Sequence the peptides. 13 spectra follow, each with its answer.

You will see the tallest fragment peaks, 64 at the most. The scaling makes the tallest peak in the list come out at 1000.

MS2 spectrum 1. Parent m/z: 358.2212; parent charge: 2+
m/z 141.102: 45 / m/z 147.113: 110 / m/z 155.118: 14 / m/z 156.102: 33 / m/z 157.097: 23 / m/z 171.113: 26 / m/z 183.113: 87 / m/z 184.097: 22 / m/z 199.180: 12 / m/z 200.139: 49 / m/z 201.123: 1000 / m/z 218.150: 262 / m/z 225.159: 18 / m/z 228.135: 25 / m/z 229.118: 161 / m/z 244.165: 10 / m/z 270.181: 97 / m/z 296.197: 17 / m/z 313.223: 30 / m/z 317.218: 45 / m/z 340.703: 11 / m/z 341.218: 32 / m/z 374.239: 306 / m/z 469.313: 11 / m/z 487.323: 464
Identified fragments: 201.123 (a2), 487.323 (y5), 374.239 (y4), 218.150 (y2), 229.118 (b2), 147.113 (y1), 270.181 (int(LGV)), 200.139 (y2-H2O), 317.218 (y3), 341.218 (int(LGVA)), 171.113 (int(LG)), 228.135 (int(GVA)), 157.097 (int(GV)), 244.165 (y5++)
Top hit: DLLGVAK
How sure: probable
Other candidates: none in contention
Modifications: none | Mass error: +0.4 ppm | Explained intensity: 90% | Cleavages seen: 5 of 6

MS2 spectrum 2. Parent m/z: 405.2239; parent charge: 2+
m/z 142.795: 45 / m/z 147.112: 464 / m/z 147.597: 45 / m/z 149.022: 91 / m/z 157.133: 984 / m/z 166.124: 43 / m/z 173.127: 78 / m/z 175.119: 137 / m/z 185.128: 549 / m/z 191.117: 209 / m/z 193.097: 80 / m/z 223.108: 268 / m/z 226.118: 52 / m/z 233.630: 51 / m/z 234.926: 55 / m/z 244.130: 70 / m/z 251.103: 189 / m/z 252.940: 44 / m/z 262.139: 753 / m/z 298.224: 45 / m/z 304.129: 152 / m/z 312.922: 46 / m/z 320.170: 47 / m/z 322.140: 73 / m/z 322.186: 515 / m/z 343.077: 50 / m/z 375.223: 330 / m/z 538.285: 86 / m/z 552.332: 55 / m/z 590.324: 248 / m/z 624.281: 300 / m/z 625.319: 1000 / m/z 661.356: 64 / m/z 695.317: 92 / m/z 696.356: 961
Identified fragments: 625.319 (y5), 157.133 (a2), 696.356 (y6), 262.139 (y2), 185.128 (b2), 147.112 (y1), 375.223 (y3), 223.108 (int(SY-CO)), 251.103 (int(SY)), 304.129 (int(ASY-H2O)), 538.285 (y4), 322.140 (int(ASY)), 244.130 (y2-H2O)
Top hit: LASYLDK
How sure: probable
Other candidates: none in contention
Modifications: none | Mass error: +0.2 ppm | Explained intensity: 71% | Cleavages seen: 6 of 6

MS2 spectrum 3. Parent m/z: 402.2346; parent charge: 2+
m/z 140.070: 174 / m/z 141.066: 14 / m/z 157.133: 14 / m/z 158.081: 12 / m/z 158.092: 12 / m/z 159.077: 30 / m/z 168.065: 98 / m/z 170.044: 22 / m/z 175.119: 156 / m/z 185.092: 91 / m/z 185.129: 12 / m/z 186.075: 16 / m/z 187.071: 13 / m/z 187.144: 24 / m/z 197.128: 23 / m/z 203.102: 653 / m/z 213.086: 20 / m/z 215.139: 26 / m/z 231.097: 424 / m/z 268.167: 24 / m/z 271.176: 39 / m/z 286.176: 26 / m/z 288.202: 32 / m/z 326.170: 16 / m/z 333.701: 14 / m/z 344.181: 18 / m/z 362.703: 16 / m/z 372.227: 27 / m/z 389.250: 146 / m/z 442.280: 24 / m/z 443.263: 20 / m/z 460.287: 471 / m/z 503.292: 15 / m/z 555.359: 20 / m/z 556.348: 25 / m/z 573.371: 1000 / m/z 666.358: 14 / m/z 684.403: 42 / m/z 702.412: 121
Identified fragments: 573.371 (y5), 203.102 (a2), 460.287 (y4), 231.097 (b2), 175.119 (y1), 389.250 (y3), 702.412 (y6), 684.403 (y6-H2O), 271.176 (y2-NH3), 288.202 (y2), 372.227 (y3-NH3), 286.176 (int(LAT)), 215.139 (int(TL)), 556.348 (y5-NH3), 268.167 (int(LAT-H2O)), 442.280 (y4-H2O), 187.144 (int(TL-CO)), 197.128 (int(TL-H2O)), 213.086 (b2-H2O), 443.263 (y4-NH3), 555.359 (y5-H2O), 344.181 (b3), 326.170 (b3-H2O), 157.133 (int(LA-CO)), 158.092 (y1-NH3), 185.129 (int(LA))
Top hit: TELATLR
How sure: probable
Other candidates: none in contention
Modifications: none | Mass error: -0.3 ppm | Explained intensity: 87% | Cleavages seen: 6 of 6

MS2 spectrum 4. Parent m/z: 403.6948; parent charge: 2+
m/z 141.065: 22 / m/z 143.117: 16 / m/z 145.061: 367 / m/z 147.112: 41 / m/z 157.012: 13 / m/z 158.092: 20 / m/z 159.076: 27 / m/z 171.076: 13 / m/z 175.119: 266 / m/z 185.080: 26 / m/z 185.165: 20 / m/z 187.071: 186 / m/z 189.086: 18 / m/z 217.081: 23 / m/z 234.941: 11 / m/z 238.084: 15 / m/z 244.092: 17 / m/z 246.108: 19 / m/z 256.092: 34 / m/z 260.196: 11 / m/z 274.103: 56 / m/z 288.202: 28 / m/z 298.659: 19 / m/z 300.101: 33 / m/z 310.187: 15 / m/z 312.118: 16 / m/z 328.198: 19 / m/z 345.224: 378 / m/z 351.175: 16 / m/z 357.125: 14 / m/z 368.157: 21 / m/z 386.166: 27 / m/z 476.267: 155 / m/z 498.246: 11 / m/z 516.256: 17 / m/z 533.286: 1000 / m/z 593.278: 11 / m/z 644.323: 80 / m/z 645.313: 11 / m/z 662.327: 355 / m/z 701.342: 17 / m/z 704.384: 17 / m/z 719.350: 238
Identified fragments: 533.286 (y5), 345.224 (y3), 145.061 (b2), 662.327 (y6), 175.119 (y1), 719.350 (y7), 187.071 (int(GE)), 476.267 (y4), 644.323 (y6-H2O), 274.103 (b3), 256.092 (b3-H2O), 288.202 (y2), 159.076 (int(GE-CO)), 158.092 (y1-NH3), 328.198 (y3-NH3), 246.108 (a3), 516.256 (y5-NH3), 244.092 (int(GEG)), 701.342 (y7-H2O), 351.175 (y7-H2O++)
Top hit: SGEGMGIR
How sure: secure
Other candidates: none in contention
Modifications: none | Mass error: -0.2 ppm | Explained intensity: 89% | Cleavages seen: 7 of 7 | Taxon: Caenorhabditis elegans

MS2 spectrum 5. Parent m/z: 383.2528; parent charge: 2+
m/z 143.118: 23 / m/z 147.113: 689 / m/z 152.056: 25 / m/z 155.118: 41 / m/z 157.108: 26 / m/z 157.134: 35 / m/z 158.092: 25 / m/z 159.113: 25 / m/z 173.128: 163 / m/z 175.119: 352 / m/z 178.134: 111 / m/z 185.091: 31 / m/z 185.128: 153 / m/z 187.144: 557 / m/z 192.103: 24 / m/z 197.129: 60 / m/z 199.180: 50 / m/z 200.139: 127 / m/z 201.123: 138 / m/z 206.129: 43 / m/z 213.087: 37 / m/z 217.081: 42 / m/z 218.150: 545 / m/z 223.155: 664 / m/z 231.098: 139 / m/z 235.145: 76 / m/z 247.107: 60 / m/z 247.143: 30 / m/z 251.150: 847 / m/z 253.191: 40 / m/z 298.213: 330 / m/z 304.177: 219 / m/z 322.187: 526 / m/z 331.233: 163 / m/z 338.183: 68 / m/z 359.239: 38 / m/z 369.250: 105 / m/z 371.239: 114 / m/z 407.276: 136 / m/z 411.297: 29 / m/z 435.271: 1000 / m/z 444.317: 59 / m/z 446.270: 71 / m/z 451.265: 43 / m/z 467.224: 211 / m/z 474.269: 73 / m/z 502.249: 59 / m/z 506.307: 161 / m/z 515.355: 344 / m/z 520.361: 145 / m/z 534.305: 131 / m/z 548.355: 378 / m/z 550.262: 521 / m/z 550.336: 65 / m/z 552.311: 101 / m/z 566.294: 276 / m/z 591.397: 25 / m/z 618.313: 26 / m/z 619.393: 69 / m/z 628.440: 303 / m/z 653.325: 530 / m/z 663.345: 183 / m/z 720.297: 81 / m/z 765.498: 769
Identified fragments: 435.271 (b4), 251.150 (b2), 765.498 (parent), 147.113 (y1), 223.155 (a2), 218.150 (y2), 322.187 (b3), 548.355 (b5), 515.355 (y5), 298.213 (int(LAL)), 628.440 (y6), 304.177 (b3-H2O), 331.233 (y3), 185.128 (int(LA)), 520.361 (a5), 201.123 (y2-NH3), 407.276 (a4), 200.139 (y2-H2O), 369.250 (int(ALIA)), 619.393 (b6), 444.317 (y4), 157.134 (int(LA-CO)), 411.297 (int(LALI)), 591.397 (a6)
Top hit: HLALIAK
How sure: probable
Other candidates: none in contention
Modifications: none | Mass error: +0.2 ppm | Explained intensity: 62% | Cleavages seen: 6 of 6

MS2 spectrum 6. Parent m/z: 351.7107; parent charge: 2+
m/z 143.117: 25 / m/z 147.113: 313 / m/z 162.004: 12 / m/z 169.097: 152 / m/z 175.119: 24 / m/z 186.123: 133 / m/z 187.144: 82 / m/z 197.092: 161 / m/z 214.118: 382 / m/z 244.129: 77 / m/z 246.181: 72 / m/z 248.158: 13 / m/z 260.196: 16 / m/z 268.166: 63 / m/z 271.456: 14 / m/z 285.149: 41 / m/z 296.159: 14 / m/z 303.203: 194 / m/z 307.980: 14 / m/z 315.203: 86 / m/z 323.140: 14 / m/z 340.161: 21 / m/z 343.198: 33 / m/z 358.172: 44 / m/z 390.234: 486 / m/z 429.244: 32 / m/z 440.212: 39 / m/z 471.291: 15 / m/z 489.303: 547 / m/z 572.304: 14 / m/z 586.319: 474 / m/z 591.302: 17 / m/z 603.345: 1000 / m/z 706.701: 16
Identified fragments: 603.345 (y6), 489.303 (y5), 390.234 (y4), 586.319 (y6-NH3), 214.118 (b2), 147.113 (y1), 303.203 (y3), 197.092 (b2-NH3), 186.123 (a2), 244.129 (int(VSG)), 246.181 (y2), 358.172 (int(NVSG)), 440.212 (b5-NH3), 343.198 (parent-NH3++), 471.291 (y5-H2O), 296.159 (b3-NH3)
Top hit: VNVSGVK
How sure: probable
Other candidates: none in contention
Modifications: none | Mass error: -0.5 ppm | Explained intensity: 86% | Cleavages seen: 6 of 6

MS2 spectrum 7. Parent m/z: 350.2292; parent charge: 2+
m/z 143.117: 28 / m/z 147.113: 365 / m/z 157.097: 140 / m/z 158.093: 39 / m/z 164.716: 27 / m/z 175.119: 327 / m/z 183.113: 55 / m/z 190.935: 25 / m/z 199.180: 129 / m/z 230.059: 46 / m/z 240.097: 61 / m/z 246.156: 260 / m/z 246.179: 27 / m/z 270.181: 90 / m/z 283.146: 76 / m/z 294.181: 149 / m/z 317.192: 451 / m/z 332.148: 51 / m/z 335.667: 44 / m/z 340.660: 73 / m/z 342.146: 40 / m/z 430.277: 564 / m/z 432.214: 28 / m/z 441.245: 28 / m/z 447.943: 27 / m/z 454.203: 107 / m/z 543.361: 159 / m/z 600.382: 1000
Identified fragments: 600.382 (y6), 430.277 (y4), 317.192 (y3), 175.119 (y1), 246.156 (y2), 543.361 (y5), 157.097 (b2), 270.181 (b3), 158.093 (y1-NH3)
Top hit: VGLIAAR
How sure: probable
Other candidates: none in contention
Modifications: none | Mass error: -0.1 ppm | Explained intensity: 69% | Cleavages seen: 6 of 6 | Taxon: Caenorhabditis elegans

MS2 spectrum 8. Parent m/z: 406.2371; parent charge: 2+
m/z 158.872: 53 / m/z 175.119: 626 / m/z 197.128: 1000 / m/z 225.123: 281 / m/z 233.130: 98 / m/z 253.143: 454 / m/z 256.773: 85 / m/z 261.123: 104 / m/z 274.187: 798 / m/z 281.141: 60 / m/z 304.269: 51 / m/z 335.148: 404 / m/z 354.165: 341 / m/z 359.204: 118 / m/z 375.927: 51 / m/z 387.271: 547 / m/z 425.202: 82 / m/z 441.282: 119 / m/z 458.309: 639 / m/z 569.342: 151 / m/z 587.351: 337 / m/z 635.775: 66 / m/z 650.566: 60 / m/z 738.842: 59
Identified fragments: 197.128 (a2), 274.187 (y2), 458.309 (y4), 175.119 (y1), 387.271 (y3), 354.165 (b3), 587.351 (y5), 225.123 (b2), 569.342 (y5-H2O), 441.282 (y4-NH3), 425.202 (b4)
Top hit: [Gln->pyro-Glu]-QLEAIVR
How sure: probable
Other candidates: none in contention
Modifications: cyclisation to pyroglutamate on the N-terminus | Mass error: -0.4 ppm | Explained intensity: 75% | Cleavages seen: 5 of 6 | Taxon: Caenorhabditis elegans

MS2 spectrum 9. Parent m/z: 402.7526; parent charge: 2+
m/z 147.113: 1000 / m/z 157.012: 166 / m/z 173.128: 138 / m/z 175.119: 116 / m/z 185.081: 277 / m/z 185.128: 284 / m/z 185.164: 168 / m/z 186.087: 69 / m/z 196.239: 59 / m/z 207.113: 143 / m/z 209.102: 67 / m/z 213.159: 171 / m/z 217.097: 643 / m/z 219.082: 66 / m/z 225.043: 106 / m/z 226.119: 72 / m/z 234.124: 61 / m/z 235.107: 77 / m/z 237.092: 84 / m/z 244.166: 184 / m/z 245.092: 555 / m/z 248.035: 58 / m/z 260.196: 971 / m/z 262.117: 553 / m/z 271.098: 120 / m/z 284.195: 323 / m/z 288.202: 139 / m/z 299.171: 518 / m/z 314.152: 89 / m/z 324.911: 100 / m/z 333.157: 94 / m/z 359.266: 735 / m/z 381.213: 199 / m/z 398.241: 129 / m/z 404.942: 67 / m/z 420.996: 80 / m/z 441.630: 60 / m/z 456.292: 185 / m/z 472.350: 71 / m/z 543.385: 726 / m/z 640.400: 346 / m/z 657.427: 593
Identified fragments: 147.113 (y1), 260.196 (y2), 359.266 (y3), 543.385 (y5), 657.427 (y6), 245.092 (b2-NH3), 262.117 (b2), 299.171 (int(NAI)), 284.195 (int(AIV)), 185.128 (int(AI)), 213.159 (int(IV)), 185.164 (int(IV-CO)), 398.241 (int(NAIV)), 333.157 (b3), 472.350 (y4), 186.087 (int(NA)), 234.124 (a2)
Top hit: FNAIVLK
How sure: probable
Other candidates: none in contention
Modifications: none | Mass error: +0.2 ppm | Explained intensity: 66% | Cleavages seen: 6 of 6 | Taxon: Caenorhabditis elegans

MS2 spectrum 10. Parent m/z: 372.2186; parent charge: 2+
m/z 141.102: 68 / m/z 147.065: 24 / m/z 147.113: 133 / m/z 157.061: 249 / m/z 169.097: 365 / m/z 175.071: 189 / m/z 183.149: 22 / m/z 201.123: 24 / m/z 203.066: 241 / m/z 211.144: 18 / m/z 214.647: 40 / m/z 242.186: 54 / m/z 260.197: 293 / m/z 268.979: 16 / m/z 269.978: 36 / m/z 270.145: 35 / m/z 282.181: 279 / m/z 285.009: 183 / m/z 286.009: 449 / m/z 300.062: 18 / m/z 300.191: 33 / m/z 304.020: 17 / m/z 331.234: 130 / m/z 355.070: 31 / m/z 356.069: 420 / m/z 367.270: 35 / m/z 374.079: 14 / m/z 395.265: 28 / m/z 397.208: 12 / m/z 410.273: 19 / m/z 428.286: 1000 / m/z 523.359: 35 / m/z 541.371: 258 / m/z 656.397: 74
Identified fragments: 428.286 (y4), 169.097 (int(PA)), 260.197 (y2), 282.181 (int(IPA)), 541.371 (y5), 203.066 (b2), 175.071 (a2), 147.113 (y1), 331.234 (y3), 656.397 (y6), 141.102 (int(PA-CO)), 242.186 (y2-H2O), 214.647 (y4++), 395.265 (int(IPAL)), 183.149 (int(IP-CO)), 410.273 (y4-H2O), 211.144 (int(IP)), 397.208 (int(DIPA))
Top hit: SDIPALK
How sure: probable
Other candidates: none in contention
Modifications: none | Mass error: +0.2 ppm | Explained intensity: 67% | Cleavages seen: 6 of 6

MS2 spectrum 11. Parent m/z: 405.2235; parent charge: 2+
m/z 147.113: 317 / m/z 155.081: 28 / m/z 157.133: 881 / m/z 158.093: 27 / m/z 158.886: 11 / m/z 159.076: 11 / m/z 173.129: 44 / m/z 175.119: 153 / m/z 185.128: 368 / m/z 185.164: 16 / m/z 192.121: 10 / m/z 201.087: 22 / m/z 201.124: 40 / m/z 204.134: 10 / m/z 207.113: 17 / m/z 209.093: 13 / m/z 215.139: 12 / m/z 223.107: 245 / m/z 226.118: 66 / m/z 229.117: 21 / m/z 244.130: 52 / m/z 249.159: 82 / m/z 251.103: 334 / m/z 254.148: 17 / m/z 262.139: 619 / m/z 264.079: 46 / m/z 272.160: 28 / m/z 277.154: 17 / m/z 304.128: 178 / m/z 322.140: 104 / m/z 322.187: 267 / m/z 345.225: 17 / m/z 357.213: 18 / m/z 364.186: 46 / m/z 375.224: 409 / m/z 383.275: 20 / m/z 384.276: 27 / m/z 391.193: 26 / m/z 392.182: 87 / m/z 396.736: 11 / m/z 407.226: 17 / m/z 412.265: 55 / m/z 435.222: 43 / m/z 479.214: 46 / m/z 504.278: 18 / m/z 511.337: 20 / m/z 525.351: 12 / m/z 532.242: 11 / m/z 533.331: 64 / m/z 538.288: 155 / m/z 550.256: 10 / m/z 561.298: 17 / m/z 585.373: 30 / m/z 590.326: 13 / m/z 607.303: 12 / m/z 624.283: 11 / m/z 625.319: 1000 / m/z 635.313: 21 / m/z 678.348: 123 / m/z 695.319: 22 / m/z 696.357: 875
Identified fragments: 625.319 (y5), 157.133 (a2), 696.357 (y6), 262.139 (y2), 375.224 (y3), 185.128 (b2), 251.103 (int(SY)), 147.113 (y1), 223.107 (int(SY-CO)), 304.128 (int(ASY-H2O)), 538.288 (y4), 678.348 (y6-H2O), 322.140 (int(ASY)), 392.182 (int(YLD)), 249.159 (int(YL-CO)), 244.130 (y2-H2O), 364.186 (int(SYL)), 479.214 (int(SYLD)), 435.222 (b4), 201.124 (int(LD-CO)), 272.160 (b3), 229.117 (int(LD)), 357.213 (y3-H2O), 254.148 (b3-H2O), 277.154 (int(YL)), 407.226 (a4), 607.303 (y5-H2O), 159.076 (int(AS))
Top hit: LASYLDK
How sure: probable
Other candidates: none in contention
Modifications: none | Mass error: -0.8 ppm | Explained intensity: 84% | Cleavages seen: 6 of 6

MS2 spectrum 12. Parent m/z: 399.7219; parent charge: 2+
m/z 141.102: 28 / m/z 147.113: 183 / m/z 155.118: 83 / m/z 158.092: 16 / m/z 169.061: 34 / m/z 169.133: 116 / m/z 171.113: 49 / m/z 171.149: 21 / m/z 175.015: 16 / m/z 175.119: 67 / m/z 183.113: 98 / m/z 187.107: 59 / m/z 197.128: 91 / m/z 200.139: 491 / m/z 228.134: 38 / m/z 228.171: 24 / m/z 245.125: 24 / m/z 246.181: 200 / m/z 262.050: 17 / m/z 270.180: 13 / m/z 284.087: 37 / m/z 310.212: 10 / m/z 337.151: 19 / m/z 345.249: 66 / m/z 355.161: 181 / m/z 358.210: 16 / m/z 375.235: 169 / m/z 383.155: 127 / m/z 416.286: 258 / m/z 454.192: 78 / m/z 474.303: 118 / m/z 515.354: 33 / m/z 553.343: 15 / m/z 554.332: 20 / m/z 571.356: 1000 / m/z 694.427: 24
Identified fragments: 416.286 (y4), 246.181 (y2), 147.113 (y1), 355.161 (a4), 383.155 (b4), 454.192 (b5), 345.249 (y3), 284.087 (b3), 169.061 (b2), 515.354 (y5), 228.171 (y2-H2O), 270.180 (int(VAV))
Top hit: [Gln->pyro-Glu]-QGDVAVVK
How sure: probable
Other candidates: none in contention
Modifications: cyclisation to pyroglutamate on the N-terminus | Mass error: +1.2 ppm | Explained intensity: 32% | Cleavages seen: 6 of 7 | Taxon: Caenorhabditis elegans

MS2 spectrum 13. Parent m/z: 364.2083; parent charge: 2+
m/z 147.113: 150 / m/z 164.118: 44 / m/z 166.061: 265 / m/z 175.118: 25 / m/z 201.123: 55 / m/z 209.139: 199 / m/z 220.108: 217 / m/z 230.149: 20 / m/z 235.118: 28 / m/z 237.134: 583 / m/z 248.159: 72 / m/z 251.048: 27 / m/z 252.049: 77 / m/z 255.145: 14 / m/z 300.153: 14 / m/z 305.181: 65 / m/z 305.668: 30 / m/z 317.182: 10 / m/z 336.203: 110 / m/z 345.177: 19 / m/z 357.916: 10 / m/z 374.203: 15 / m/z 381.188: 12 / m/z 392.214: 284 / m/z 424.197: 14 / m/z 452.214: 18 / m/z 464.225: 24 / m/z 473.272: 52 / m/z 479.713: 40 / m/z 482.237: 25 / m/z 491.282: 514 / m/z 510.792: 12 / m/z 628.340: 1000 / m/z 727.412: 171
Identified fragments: 628.340 (y6), 237.134 (b2), 491.282 (y5), 392.214 (y4), 209.139 (a2), 727.412 (parent), 147.113 (y1), 336.203 (b3), 248.159 (y2), 305.181 (y3), 473.272 (y5-H2O), 305.668 (y6-H2O++), 230.149 (y2-H2O), 345.177 (int(VSGT)), 374.203 (y4-H2O), 381.188 (int(HVSG))
Top hit: VHVSGTK
How sure: probable
Other candidates: none in contention
Modifications: none | Mass error: -0.5 ppm | Explained intensity: 78% | Cleavages seen: 6 of 6 | Taxon: Caenorhabditis elegans

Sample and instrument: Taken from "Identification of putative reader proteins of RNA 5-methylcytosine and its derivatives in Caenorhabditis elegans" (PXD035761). Organism(s): Caenorhabditis elegans. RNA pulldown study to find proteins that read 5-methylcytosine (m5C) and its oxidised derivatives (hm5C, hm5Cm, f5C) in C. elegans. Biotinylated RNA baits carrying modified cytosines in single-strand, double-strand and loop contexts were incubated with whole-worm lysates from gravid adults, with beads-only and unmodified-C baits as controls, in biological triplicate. Sample details: material: whole worm lysate, RNA bait pulldown; time: gravid adult; medium: NGM plates with E. coli HB101. The protease used was trypsin. Analysis was carried out on Q Exactive. Fragments with a clear isotope pattern were recalculated as singly charged ions.